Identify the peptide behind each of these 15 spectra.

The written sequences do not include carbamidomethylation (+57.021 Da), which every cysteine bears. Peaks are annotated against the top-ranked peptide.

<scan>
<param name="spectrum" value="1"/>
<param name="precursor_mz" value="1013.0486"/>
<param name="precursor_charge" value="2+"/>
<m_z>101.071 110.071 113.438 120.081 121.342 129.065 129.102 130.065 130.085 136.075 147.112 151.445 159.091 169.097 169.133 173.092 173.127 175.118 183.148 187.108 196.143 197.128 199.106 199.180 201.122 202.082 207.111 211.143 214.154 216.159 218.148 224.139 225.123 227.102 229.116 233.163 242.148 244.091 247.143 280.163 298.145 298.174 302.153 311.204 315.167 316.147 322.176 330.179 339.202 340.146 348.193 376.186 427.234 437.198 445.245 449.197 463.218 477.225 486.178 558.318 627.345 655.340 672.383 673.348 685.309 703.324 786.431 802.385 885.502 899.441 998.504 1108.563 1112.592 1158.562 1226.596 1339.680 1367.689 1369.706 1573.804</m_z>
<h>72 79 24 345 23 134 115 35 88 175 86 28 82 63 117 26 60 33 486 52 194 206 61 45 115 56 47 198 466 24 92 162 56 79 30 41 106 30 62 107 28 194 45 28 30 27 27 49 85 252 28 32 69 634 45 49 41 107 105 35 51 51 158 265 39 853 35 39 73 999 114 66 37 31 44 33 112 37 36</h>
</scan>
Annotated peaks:
mz,ion
101.07,a_1
120.08,imm. F
129.10,y_1-H2O
130.09,y_1-NH3
147.11,y_1
169.13,int VP-CO
183.15,int IP-CO
197.13,int VP
199.11,int PE-CO
201.12,y_2-NH3
211.14,int IP
214.15,a_2
218.15,y_2
224.14,b_2-H2O
225.12,b_2-NH3
227.10,int PE
229.12,int LD
242.15,b_2
280.16,int PIS-H2O
298.17,int PIS
311.20,a_3
315.17,y_3-H2O
316.15,y_3-NH3
322.18,b_3-NH3
330.18,int ISF-H2O
339.20,b_3
348.19,int ISF
376.19,int FLD
445.25,int PISF
463.22,int SFLD
477.23,y_5
486.18,int PEGSD
673.35,int PISFLD
685.31,y_7-H2O
703.32,y_7
802.39,y_8
899.44,y_9
998.50,y_10
1226.60,y_12
1339.68,y_13
1573.80,y_15
Top candidate: QIPISFLDLVPVPEGSDAK
Match confidence: 99%
Modifications: none; Chemical formula: C93H149N21O29; Backbone bonds with an ion: 12 of 18; Precursor neutral mass: 2024.083 Da

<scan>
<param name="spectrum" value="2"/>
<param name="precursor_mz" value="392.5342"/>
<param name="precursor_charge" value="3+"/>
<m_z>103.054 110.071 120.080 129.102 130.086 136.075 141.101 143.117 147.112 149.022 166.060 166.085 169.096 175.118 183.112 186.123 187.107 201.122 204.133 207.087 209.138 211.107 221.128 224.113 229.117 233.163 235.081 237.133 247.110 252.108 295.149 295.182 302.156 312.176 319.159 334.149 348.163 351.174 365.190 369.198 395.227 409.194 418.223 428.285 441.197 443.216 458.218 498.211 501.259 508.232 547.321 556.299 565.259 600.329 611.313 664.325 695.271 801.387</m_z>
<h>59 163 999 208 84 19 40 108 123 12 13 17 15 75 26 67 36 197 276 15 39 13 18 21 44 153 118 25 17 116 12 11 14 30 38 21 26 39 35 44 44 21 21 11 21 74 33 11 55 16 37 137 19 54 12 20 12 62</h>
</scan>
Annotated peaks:
mz,ion
110.07,imm. H
120.08,imm. F
129.10,y_1-H2O
130.09,y_1-NH3
147.11,y_1
186.12,y_2-H2O
187.11,y_2-NH3
204.13,y_2
209.14,int HV-CO
224.11,int NH-CO
233.16,a_2
237.13,int HV
247.11,int VM(ox)
252.11,int NH
319.16,y_3
351.17,int NHV
365.19,int INH
418.22,y_4
458.22,y_8++
498.21,int NHVM(ox)
565.26,y_5
600.33,y_6-CH4SO
664.33,y_6
801.39,y_7
Top candidate: FINHVM(ox)VDGK
Match confidence: 99%
Modifications: oxidation on M6; Chemical formula: C52H82N14O15S; Backbone bonds with an ion: 8 of 9; Precursor neutral mass: 1174.581 Da

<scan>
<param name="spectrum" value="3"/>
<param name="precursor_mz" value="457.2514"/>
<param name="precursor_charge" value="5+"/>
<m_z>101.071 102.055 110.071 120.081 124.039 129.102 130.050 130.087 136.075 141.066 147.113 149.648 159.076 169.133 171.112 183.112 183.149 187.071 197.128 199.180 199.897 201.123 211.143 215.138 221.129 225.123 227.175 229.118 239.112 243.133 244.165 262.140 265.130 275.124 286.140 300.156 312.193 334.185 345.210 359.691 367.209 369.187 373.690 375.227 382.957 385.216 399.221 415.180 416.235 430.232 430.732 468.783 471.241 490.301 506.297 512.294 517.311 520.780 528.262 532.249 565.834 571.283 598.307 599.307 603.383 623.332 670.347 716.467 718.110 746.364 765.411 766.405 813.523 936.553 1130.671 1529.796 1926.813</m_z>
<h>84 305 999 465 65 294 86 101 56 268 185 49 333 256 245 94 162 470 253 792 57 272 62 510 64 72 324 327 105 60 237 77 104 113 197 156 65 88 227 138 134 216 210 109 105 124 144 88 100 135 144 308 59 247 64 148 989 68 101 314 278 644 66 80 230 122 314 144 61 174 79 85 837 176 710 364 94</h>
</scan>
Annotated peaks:
mz,ion
101.07,imm. Q
102.06,imm. E
110.07,imm. H
120.08,imm. F
129.10,y_1-H2O
130.09,y_1-NH3
147.11,y_1
199.18,a_2
227.18,b_2
286.14,y_5++
334.19,int PVH
367.21,y_3-H2O
385.22,y_3
399.22,int IGEV
415.18,int GEVE
471.24,int EVEL
512.29,b_5
520.78,y_9-H2O++
571.28,y_5
598.31,y_10++
623.33,b_6-H2O
670.35,y_6
746.36,int PVHHQF
765.41,y_7-H2O
766.41,y_7-NH3
Top candidate: IIGEVELPVHHQFLVGEHTK
Match confidence: 90%
Modifications: none; Chemical formula: C105H164N28O29; Backbone bonds with an ion: 7 of 19; Precursor neutral mass: 2281.221 Da

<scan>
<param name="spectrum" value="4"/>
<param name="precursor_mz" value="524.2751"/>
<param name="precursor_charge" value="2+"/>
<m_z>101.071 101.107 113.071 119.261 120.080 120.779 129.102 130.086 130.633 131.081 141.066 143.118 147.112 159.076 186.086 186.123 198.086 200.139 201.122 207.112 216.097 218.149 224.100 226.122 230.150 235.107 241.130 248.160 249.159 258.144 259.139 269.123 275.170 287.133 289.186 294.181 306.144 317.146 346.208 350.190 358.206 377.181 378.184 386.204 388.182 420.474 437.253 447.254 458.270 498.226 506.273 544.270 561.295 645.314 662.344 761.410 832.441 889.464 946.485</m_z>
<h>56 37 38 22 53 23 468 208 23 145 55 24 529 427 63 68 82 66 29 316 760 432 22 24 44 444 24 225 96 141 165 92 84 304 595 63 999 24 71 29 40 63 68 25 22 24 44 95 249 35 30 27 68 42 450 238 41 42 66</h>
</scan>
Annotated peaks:
mz,ion
101.07,imm. Q
101.11,imm. K
129.10,y_1-H2O
130.09,y_1-NH3
131.08,a_2
141.07,b_2-H2O
147.11,y_1
159.08,b_2
186.09,int GGA
198.09,b_3-H2O
201.12,int VT
216.10,b_3
258.14,y_2-NH3
259.14,a_4
269.12,b_4-H2O
275.17,y_2
287.13,b_4
317.15,int TNT
346.21,y_3
358.21,a_5
386.20,b_5
388.18,int TNTA
447.25,y_4
544.27,y_5-NH3
561.30,y_5
645.31,y_6-NH3
662.34,y_6
761.41,y_7
832.44,y_8
889.46,y_9
946.49,y_10
Top candidate: TGGAVTNTAQK
Match confidence: 99%
Modifications: none; Chemical formula: C42H74N14O17; Backbone bonds with an ion: 10 of 10; Precursor neutral mass: 1046.536 Da

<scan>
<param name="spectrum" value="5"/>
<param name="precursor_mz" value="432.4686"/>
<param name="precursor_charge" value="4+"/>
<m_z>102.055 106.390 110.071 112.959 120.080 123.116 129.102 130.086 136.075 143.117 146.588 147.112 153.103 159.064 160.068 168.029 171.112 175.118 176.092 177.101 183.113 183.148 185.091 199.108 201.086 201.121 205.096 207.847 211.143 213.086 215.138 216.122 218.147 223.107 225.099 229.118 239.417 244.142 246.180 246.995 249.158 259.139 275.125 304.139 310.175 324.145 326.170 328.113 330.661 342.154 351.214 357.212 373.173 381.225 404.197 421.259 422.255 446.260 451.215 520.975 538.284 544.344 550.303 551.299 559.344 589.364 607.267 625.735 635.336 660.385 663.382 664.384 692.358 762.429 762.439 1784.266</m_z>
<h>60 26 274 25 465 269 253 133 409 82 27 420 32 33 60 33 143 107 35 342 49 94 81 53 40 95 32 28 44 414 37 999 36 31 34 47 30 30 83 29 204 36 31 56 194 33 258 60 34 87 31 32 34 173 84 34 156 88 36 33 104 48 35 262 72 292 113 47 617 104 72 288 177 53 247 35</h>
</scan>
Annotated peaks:
mz,ion
110.07,imm. H
120.08,imm. F
129.10,y_1-H2O
130.09,y_1-NH3
136.08,imm. Y
147.11,y_1
177.10,a_2
205.10,b_2
304.14,b_6++
310.18,y_2
324.15,b_3-H2O
326.17,int LDP
328.11,int DPD
342.15,b_3
404.20,b_8++
538.28,y_4
607.27,b_6
635.34,y_5
Top candidate: GFHHAGISGLDPDLYK
Match confidence: 99%
Modifications: none; Chemical formula: C79H115N21O23; Backbone bonds with an ion: 8 of 15; Precursor neutral mass: 1725.845 Da

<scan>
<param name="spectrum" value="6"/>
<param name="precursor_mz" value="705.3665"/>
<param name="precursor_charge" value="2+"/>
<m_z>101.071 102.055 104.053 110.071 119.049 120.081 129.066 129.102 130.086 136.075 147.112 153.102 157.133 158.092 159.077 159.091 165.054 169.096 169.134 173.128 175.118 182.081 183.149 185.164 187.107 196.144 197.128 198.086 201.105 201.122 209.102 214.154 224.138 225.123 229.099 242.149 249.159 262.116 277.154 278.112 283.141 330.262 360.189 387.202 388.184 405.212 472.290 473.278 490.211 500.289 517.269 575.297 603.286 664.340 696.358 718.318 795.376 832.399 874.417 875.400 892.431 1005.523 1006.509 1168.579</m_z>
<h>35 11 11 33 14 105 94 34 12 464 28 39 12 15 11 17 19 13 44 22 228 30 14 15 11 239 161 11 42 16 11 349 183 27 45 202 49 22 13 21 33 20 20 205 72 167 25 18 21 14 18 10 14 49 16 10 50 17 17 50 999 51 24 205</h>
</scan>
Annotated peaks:
mz,ion
101.07,a_1
104.05,imm. M
120.08,imm. F
136.08,imm. Y
158.09,y_1-NH3
175.12,y_1
201.11,int PM-CO
214.15,a_2
224.14,b_2-H2O
225.12,b_2-NH3
229.10,int PM
242.15,b_2
249.16,int IY-CO
262.12,int FN
277.15,int IY
387.20,b_3-H2O
388.18,b_3-NH3
405.21,b_3
490.21,int PMFN
500.29,b_4-H2O
517.27,y_4
664.34,y_5
696.36,parent-H2O++
718.32,int PMFNLD
795.38,y_6
874.42,y_7-H2O
875.40,y_7-NH3
892.43,y_7
1005.52,y_8
1168.58,y_9
Top candidate: QIYIPMFNLDR
Match confidence: 99%
Modifications: none; Chemical formula: C65H100N16O17S; Backbone bonds with an ion: 7 of 10; Precursor neutral mass: 1408.718 Da

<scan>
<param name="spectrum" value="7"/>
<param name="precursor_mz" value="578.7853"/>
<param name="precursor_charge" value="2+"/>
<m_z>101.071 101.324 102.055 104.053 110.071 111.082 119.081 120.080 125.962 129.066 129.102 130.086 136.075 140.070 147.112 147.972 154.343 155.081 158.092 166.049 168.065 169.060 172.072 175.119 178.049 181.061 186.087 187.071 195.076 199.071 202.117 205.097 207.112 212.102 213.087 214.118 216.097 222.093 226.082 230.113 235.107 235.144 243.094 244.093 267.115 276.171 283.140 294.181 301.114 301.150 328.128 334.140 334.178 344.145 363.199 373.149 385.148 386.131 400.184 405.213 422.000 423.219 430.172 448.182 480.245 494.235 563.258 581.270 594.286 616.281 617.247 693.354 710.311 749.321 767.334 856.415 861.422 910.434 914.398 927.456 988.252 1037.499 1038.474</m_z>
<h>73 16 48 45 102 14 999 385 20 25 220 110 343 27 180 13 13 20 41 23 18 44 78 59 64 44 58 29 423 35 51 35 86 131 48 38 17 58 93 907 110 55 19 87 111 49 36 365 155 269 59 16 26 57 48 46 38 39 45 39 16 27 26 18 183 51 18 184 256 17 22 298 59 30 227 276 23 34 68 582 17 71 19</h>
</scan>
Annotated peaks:
mz,ion
101.07,imm. Q
102.06,imm. E
120.08,imm. F
129.10,y_1-H2O
130.09,y_1-NH3
136.08,imm. Y
147.11,y_1
169.06,int GE-H2O
172.07,int NG
187.07,int GE
202.12,a_2
207.11,int AY-CO
212.10,b_2-H2O
213.09,b_2-NH3
214.12,int VN
230.11,b_2
235.11,int AY
276.17,y_2-H2O
283.14,b_3-H2O
294.18,y_2
301.11,int NGE
301.15,b_3
334.14,int GEF
400.18,int VNGE
405.21,y_3-H2O
423.22,y_3
448.18,int NGEF
480.25,y_4
594.29,y_5
693.35,y_6
856.42,y_7
910.43,y_8-NH3
927.46,y_8
1037.50,y_9-H2O
Top candidate: TQAYVNGEFK
Match confidence: 99%
Modifications: none; Chemical formula: C52H77N13O17; Backbone bonds with an ion: 8 of 9; Precursor neutral mass: 1155.556 Da

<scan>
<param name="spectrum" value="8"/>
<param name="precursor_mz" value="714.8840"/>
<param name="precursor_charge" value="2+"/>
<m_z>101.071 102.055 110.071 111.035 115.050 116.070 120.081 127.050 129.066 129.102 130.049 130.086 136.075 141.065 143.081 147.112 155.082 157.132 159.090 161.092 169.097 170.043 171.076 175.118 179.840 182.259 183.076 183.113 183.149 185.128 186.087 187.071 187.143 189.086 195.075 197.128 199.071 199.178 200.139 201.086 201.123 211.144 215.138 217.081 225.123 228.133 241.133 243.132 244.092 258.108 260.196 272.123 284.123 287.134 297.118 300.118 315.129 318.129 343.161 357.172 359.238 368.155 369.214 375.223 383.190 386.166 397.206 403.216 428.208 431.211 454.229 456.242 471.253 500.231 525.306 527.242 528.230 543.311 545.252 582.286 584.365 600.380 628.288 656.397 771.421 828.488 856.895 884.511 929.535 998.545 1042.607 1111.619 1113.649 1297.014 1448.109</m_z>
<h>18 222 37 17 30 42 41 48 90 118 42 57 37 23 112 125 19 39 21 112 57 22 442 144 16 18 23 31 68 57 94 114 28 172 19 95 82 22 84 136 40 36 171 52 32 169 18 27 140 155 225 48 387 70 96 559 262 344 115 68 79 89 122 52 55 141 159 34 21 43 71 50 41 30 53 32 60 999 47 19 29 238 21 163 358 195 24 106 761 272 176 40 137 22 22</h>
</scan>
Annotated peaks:
mz,ion
102.06,imm. E
129.10,y_1-H2O
130.09,y_1-NH3
147.11,y_1
161.09,a_2
171.08,b_2-H2O
189.09,b_2
260.20,y_2
284.12,int PAD
300.12,b_3-H2O
318.13,b_3
343.16,int NID
375.22,y_3
397.21,int DIPA
403.22,a_4
431.21,b_4
456.24,int INID
525.31,y_5-H2O
527.24,b_5-H2O
528.23,b_5-NH3
543.31,y_5
545.25,b_5
656.40,y_6
771.42,y_7
884.51,y_8
998.55,y_9
1111.62,y_10
Top candidate: TSEINIDIPADLK
Match confidence: 99%
Modifications: none; Chemical formula: C62H105N15O23; Backbone bonds with an ion: 10 of 12; Precursor neutral mass: 1427.753 Da

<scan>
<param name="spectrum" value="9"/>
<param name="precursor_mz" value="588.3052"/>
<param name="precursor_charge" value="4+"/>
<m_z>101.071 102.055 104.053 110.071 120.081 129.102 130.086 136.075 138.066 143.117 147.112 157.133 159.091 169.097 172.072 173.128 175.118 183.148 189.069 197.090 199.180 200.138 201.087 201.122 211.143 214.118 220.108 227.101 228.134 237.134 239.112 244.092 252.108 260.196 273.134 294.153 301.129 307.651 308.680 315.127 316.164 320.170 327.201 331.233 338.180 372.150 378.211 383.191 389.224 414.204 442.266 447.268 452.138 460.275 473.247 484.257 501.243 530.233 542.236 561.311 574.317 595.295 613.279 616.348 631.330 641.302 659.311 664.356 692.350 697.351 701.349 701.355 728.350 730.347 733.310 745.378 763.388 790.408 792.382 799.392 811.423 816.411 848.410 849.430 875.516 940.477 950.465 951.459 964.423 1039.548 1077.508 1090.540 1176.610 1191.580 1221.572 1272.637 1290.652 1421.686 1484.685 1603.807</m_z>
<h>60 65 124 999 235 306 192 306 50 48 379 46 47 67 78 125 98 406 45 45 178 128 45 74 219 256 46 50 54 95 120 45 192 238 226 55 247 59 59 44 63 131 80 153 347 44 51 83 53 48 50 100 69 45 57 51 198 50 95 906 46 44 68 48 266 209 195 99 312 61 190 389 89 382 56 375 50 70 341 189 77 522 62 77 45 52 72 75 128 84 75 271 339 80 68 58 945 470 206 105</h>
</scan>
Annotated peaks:
mz,ion
102.06,imm. E
104.05,imm. M
110.07,imm. H
129.10,y_1-H2O
130.09,y_1-NH3
136.08,imm. Y
147.11,y_1
169.10,int AP
172.07,int NG
173.13,a_2
183.15,int PI-CO
201.09,int EA
201.12,b_2
211.14,int PI
237.13,int VH
239.11,int TH
244.09,int NE
252.11,int HN
260.20,y_2
273.13,int HY-CO
301.13,int HY
315.13,int NEA
320.17,b_3-H2O
331.23,y_3
338.18,b_3
372.15,int GNEA
414.20,b_8++
442.27,y_4-H2O
447.27,int PIVH
460.28,y_4
473.25,a_4
501.24,b_4
561.31,int PIVHN
574.32,y_5
641.30,b_6-H2O
659.31,b_6
692.35,int PIVHNM
697.35,y_13-NH3++
728.35,y_7-NH3
730.35,b_7
745.38,y_7
799.39,y_8-NH3
816.41,y_8
940.48,b_9
1039.55,b_10
1176.61,b_11
1272.64,b_12-H2O
1290.65,b_12
1421.69,b_13
1603.81,y_15-NH3
Top candidate: VTHYSAAPIVHNMIANGNEALK
Match confidence: 99%
Modifications: none; Chemical formula: C103H164N30O31S; Backbone bonds with an ion: 18 of 21; Precursor neutral mass: 2349.192 Da

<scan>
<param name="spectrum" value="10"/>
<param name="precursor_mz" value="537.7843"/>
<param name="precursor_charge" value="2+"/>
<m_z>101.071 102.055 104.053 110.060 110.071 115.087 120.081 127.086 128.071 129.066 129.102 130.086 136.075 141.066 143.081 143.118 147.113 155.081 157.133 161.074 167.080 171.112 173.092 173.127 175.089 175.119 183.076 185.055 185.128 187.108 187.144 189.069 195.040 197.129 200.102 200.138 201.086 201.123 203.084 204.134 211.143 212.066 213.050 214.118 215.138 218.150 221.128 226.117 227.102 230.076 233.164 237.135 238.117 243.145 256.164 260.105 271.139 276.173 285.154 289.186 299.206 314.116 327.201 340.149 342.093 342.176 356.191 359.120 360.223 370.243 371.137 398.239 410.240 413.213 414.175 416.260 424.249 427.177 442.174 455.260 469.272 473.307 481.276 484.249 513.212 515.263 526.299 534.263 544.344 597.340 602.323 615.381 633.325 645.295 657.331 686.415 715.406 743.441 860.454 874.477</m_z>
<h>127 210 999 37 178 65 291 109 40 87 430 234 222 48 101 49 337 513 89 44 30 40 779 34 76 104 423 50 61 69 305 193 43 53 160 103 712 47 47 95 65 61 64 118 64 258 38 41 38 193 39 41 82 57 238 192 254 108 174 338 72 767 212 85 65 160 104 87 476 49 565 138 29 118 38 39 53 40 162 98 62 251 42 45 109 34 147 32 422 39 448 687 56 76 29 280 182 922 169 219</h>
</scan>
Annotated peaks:
mz,ion
101.07,int GA-CO
102.06,a_1
104.05,imm. M
115.09,int AA-CO
129.07,int GA
129.10,y_1-H2O
130.09,y_1-NH3
143.08,int AA
147.11,y_1
157.13,int AI-CO
161.07,int MG-CO
173.09,a_2
175.09,int AM-CO
183.08,b_2-H2O
185.13,int AI
189.07,int MG
200.10,int GAA
200.14,y_2-H2O
201.09,b_2
201.12,y_2-NH3
203.08,int AM
214.12,int AAA
218.15,y_2
256.16,int AAI
260.11,int AMG
271.14,int GAAA
289.19,y_3
314.12,b_3-H2O
327.20,int AAAI
360.22,y_4
371.14,b_4-H2O
442.17,b_5-H2O
473.31,y_5
513.21,b_6-H2O
544.34,y_6
615.38,y_7
686.42,y_8
743.44,y_9
874.48,y_10
Top candidate: EAMGAAAIAAAK
Match confidence: 99%
Modifications: none; Chemical formula: C45H79N13O15S; Backbone bonds with an ion: 10 of 11; Precursor neutral mass: 1073.554 Da

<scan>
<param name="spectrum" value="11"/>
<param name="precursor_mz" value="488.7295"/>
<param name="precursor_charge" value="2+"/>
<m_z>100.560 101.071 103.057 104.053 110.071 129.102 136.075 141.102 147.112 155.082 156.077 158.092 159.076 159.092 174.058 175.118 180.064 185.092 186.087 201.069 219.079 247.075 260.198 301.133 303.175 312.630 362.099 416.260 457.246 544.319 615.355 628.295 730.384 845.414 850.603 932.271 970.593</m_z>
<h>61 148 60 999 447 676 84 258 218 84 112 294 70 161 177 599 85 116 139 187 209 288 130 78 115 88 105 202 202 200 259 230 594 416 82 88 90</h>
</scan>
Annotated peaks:
mz,ion
101.07,imm. Q
104.05,imm. M
158.09,y_1-NH3
175.12,y_1
219.08,a_2
247.08,b_2
303.18,y_2
362.10,b_3
416.26,y_3
544.32,y_4
615.36,y_5
730.38,y_6
845.41,y_7
Top candidate: MDDAQIQR
Match confidence: 99%
Modifications: none; Chemical formula: C38H65N13O15S; Backbone bonds with an ion: 7 of 7; Precursor neutral mass: 975.444 Da

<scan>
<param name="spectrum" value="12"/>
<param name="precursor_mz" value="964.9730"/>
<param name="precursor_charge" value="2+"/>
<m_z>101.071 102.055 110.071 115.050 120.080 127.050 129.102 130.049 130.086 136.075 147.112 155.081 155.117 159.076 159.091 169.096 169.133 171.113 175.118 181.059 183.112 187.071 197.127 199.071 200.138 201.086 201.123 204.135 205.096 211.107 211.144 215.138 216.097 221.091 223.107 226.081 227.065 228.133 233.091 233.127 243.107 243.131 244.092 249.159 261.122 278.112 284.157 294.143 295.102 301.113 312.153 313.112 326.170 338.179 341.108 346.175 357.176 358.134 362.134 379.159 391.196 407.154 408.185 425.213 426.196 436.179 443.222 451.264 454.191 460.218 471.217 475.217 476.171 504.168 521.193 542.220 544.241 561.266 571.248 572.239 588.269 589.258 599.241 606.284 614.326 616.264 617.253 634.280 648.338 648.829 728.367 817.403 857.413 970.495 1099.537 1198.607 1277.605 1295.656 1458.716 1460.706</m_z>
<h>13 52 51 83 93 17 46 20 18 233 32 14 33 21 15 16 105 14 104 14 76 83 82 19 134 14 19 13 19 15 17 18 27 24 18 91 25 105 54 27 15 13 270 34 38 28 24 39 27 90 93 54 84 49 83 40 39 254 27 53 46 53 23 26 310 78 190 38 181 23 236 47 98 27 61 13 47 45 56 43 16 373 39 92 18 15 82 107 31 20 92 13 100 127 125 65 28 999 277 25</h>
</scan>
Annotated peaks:
mz,ion
102.06,imm. E
115.05,b_2
136.08,imm. Y
159.08,int GE-CO
169.13,int PV-CO
175.12,y_1
187.07,int GE
197.13,int PV
200.14,int NI-CO
215.14,int EI-CO
216.10,a_3
226.08,b_3-H2O
228.13,int NI
233.13,int YP-CO
243.13,int EI
244.09,b_3
261.12,int YP
278.11,int NY
301.11,int GEN
326.17,int PVE
338.18,y_2
341.11,b_4-NH3
357.18,int ENI
358.13,b_4
391.20,int NIY
407.15,int ENY
443.22,a_5
451.26,y_3
454.19,b_5-NH3
471.22,b_5
606.28,a_6
614.33,y_4
616.26,b_6-H2O
617.25,b_6-NH3
634.28,b_6
648.34,y_10++
728.37,y_5
857.41,y_6
970.50,y_7
1099.54,y_8
1198.61,y_9
1295.66,y_10
1458.72,y_11
Top candidate: GGENIYPVEIENYLYR
Match confidence: 99%
Modifications: none; Chemical formula: C88H129N21O28; Backbone bonds with an ion: 14 of 15; Precursor neutral mass: 1927.931 Da

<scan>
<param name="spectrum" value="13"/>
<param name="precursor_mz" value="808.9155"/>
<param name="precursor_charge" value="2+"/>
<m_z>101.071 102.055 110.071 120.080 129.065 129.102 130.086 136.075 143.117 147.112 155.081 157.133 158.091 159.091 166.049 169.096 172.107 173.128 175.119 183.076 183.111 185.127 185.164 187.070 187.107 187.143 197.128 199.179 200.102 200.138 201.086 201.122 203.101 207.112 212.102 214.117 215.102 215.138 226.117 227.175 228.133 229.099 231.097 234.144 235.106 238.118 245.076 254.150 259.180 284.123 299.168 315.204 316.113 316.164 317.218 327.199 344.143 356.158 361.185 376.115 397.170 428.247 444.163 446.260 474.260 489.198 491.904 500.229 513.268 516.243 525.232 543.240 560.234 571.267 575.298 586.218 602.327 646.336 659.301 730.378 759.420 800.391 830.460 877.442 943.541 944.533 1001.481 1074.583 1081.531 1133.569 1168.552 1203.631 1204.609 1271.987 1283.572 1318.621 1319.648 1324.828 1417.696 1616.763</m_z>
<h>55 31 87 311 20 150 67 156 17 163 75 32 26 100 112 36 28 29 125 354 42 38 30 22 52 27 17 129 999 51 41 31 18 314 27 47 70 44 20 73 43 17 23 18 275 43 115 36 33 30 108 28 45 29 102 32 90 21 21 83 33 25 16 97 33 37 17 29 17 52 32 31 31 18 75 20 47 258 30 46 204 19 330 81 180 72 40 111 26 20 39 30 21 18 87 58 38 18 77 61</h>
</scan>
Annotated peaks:
mz,ion
101.07,imm. Q
102.06,imm. E
129.10,y_1-H2O
130.09,y_1-NH3
147.11,y_1
157.13,int LA-CO
172.11,a_2
183.08,b_2-NH3
185.13,int LA
187.07,int EG
187.11,int VD-CO
200.10,b_2
200.14,int QV-CO
201.09,int AE
215.10,int VD
228.13,int QV
245.08,int DE
299.17,b_3
316.11,int EEG
317.22,y_3
344.14,int VDE
376.12,int DEM
397.17,b_4-NH3
428.25,y_4-H2O
446.26,y_4
489.20,int DEML
525.23,b_5-H2O
543.24,b_5
575.30,y_5
646.34,y_6
759.42,y_7
800.39,parent-NH3++
830.46,y_8
943.54,y_9
1074.58,y_10
1203.63,y_11
1283.57,b_12-NH3
Top candidate: AQVDEMLAIAEEGIK
Match confidence: 99%
Modifications: none; Chemical formula: C69H117N17O25S; Backbone bonds with an ion: 12 of 14; Precursor neutral mass: 1615.816 Da

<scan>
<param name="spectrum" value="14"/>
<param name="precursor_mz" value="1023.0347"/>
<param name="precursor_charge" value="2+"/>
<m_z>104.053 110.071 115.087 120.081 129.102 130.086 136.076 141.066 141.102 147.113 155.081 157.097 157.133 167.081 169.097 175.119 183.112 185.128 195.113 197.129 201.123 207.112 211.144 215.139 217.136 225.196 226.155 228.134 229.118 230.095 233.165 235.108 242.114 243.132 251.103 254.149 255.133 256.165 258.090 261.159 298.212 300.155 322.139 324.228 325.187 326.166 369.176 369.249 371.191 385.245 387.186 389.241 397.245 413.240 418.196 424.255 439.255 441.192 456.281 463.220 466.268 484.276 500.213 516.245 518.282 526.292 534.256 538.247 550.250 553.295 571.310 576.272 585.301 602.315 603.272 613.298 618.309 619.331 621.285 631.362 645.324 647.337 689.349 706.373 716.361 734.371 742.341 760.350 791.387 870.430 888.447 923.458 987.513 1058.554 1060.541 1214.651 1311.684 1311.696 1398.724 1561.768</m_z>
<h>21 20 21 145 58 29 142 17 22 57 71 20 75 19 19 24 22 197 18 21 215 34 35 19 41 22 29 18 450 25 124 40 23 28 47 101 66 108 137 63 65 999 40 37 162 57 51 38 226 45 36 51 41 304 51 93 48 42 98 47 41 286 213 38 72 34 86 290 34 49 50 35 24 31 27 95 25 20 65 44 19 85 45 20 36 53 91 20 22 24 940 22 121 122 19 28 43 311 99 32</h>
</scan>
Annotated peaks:
mz,ion
129.10,y_1-H2O
130.09,y_1-NH3
136.08,imm. Y
147.11,y_1
155.08,int PG
157.10,int GV
157.13,int LA-CO
185.13,int LA
197.13,int VP
201.12,a_2
207.11,int AY-CO
215.14,int LE-CO
228.13,int GVA
229.12,b_2
230.10,int PC-CO
235.11,int AY
242.11,int SPG
243.13,int LE
251.10,int YS
254.15,int PGV
256.17,int ALA
258.09,int PC
298.21,int LAL
300.16,b_3
322.14,int AYS
325.19,int PGVA
369.25,int LALA
385.25,a_4
389.24,y_3
413.24,b_4
424.26,int PGVAV
456.28,a_5
466.27,b_5-H2O
484.28,b_5
500.21,int PCLE
516.25,int CLEI
518.28,y_4
613.30,int PCLEI
631.36,y_5
647.34,b_6
706.37,a_7
716.36,b_7-H2O
734.37,b_7
742.34,int PCLEIE
791.39,y_6
870.43,b_9-H2O
888.45,b_9
987.51,b_10
1058.55,b_11
1214.65,y_11
1311.70,y_12
1398.72,y_13
Top candidate: DLALAYSPGVAVPCLEIEK
Match confidence: 99%
Modifications: only the fixed ones; Chemical formula: C92H149N21O29S; Backbone bonds with an ion: 15 of 18; Precursor neutral mass: 2044.055 Da

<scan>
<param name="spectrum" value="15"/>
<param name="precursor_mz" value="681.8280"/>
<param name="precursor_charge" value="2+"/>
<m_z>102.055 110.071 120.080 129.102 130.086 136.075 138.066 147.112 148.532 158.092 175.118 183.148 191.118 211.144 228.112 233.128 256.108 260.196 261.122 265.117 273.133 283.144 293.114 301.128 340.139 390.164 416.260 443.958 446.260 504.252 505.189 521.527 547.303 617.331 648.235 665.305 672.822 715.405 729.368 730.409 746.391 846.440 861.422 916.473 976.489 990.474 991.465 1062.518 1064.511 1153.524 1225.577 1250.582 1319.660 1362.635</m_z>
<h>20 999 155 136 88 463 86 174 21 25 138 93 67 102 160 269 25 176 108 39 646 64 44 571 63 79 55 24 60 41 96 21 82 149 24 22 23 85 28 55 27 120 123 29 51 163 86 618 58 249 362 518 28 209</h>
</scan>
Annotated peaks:
mz,ion
102.06,imm. E
110.07,imm. H
136.08,imm. Y
158.09,y_1-NH3
175.12,y_1
273.13,a_2
301.13,b_2
416.26,y_3
648.24,b_5
672.82,parent-H2O++
715.41,y_6
846.44,y_7
1062.52,y_9
1225.58,y_10
1362.64,parent
Top candidate: HYSEMGLEQLR
Match confidence: 99%
Modifications: none; Chemical formula: C58H91N17O19S; Backbone bonds with an ion: 6 of 10; Precursor neutral mass: 1361.641 Da

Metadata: Proteins were digested with trypsin. Acquisition was done on Q Exactive. Processing: isotope clusters collapsed and converted to charge 1; other peaks left as measured.